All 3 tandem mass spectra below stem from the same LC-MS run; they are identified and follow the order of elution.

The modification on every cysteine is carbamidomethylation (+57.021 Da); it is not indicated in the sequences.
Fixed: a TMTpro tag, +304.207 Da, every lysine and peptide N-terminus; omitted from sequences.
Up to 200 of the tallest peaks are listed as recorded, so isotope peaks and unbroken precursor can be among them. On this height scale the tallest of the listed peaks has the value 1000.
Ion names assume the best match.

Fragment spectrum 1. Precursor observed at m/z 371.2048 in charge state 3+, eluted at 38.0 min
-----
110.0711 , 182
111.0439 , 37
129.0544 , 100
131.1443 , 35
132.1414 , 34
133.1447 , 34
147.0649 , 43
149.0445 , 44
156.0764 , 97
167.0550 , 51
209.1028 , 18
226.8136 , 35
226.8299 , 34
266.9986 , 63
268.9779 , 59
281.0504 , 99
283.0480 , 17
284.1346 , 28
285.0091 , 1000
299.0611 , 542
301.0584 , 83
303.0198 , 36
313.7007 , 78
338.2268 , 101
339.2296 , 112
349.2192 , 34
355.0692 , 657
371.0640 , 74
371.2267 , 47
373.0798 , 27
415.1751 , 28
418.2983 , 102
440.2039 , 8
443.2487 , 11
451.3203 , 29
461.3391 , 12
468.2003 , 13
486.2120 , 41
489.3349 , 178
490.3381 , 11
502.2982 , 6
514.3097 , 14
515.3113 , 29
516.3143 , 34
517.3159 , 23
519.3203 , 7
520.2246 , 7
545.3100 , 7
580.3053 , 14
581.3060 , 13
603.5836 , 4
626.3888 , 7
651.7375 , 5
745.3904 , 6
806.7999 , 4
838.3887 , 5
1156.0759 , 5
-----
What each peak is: 156.0764 y1, 284.1346 y3, 415.1751 y4, 486.2120 y5, 418.2983 b1, 489.3349 b2, 626.3888 b3, 313.7007 b3^2, 349.2192 b4^2, 443.2487 b6^2, 209.1028 y2-18, 461.3391 a2, 110.0711 imm H, 131.1443 tag reporter, 132.1414 tag reporter, 133.1447 tag reporter, 490.3381 b2 13C
Plausible peptides: {"LAHAMGAH": "very high"}

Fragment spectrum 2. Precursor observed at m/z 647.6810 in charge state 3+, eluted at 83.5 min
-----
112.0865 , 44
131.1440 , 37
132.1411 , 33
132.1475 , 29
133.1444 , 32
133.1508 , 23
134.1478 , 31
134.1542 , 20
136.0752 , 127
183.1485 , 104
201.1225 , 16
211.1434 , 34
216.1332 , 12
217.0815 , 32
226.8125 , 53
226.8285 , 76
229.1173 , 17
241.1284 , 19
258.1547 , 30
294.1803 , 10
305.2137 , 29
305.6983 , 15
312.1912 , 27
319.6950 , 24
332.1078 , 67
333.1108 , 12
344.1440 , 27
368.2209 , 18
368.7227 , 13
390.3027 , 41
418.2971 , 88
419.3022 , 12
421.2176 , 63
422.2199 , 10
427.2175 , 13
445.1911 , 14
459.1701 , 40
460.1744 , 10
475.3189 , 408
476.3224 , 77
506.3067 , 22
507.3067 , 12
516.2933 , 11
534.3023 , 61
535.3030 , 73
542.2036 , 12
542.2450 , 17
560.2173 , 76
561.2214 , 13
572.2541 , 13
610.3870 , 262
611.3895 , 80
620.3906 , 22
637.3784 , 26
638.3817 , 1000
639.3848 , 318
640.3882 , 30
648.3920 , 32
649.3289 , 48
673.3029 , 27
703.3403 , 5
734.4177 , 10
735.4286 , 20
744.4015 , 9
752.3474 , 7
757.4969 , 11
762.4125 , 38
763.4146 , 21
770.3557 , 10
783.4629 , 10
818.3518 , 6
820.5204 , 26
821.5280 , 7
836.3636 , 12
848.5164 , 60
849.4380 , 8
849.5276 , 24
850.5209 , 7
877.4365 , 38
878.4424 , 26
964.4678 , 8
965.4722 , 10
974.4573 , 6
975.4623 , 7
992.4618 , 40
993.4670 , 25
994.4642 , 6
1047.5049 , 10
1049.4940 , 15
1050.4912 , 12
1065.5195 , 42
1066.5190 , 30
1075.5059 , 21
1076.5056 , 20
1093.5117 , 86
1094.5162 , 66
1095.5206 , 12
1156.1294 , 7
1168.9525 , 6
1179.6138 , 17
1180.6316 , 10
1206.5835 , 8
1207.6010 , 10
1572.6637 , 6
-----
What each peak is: 258.1547 y2, 421.2176 y3, 534.3023 y4, 649.3289 y5, 762.4125 y6, 877.4365 y7, 992.4618 y8, 1093.5117 y9, 1206.5835 y10, 418.2971 b1, 475.3189 b2, 638.3817 b3, 735.4286 b4, 848.5164 b5, 1179.6138 b8, 241.1284 y2-17, 516.2933 y4-18, 744.4015 y6-18, 974.4573 y8-18, 1075.5059 y9-18, 390.3027 a1, 610.3870 a3, 820.5204 a5, 183.1485 int PI-28, 201.1225 int DL-28, 211.1434 int PI, 217.0815 int TD, 229.1173 int DL, 294.1803 int PIT-18, 312.1912 int PIT, 332.1078 int TDD, 344.1440 int DDL, 427.2175 int PITD, 445.1911 int ITDD, 459.1701 int DDLD, 542.2450 int PITDD, 112.0865 imm R-17, 136.0752 imm Y, 305.2137 intact tag, 131.1440 tag reporter, 132.1411 tag reporter, 132.1475 tag reporter, 133.1444 tag reporter, 133.1508 tag reporter, 134.1478 tag reporter, 134.1542 tag reporter, 333.1108 int TDD 13C, 419.3022 b1 13C, 422.2199 y3 13C, 460.1744 int DDLD 13C, 476.3224 b2 13C, 611.3895 a3 13C, 639.3848 b3 13C, 640.3882 b3 13C2, 763.4146 y6 13C, 821.5280 a5 13C, 878.4424 y7 13C, 975.4623 y8-18 13C, 993.4670 y8 13C, 994.4642 y8 13C2, 1076.5056 y9-18 13C, 1094.5162 y9 13C, 1095.5206 y9 13C2
Plausible peptides: {"LGYPITDDLDIYT[Dehydrated]R": "high"}

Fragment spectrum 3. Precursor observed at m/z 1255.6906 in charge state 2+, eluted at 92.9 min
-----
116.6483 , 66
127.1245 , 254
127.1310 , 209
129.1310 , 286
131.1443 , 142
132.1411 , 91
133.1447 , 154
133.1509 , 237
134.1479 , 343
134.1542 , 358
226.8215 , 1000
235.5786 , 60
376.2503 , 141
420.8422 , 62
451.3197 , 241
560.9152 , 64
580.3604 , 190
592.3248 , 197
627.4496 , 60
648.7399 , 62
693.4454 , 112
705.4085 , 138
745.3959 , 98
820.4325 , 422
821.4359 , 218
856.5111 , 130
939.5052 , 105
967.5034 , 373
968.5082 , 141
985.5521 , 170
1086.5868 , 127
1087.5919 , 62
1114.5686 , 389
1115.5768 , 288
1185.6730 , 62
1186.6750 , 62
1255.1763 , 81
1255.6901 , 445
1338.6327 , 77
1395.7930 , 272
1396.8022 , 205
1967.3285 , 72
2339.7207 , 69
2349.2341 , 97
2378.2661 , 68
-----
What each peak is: 451.3197 y1, 580.3604 y2, 693.4454 y3, 856.5111 y4, 985.5521 y5, 1185.6730 y7, 1395.7930 y9, 376.2503 b1, 592.3248 b3, 705.4085 b4, 820.4325 b5, 967.5034 b6, 1114.5686 b7, 939.5052 a6, 127.1245 tag reporter, 127.1310 tag reporter, 129.1310 tag reporter, 131.1443 tag reporter, 132.1411 tag reporter, 133.1447 tag reporter, 133.1509 tag reporter, 134.1479 tag reporter, 134.1542 tag reporter, 821.4359 b5 13C, 968.5082 b6 13C, 1115.5768 b7 13C, 1186.6750 y7 13C, 1396.8022 y9 13C
Plausible peptides: {"ASELDFFPLTVEYIEK via the M+1 peak": "very high"}

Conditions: Enzymatic digestion was performed using trypsin. What were the spectra measured on? Orbitrap Fusion Lumos.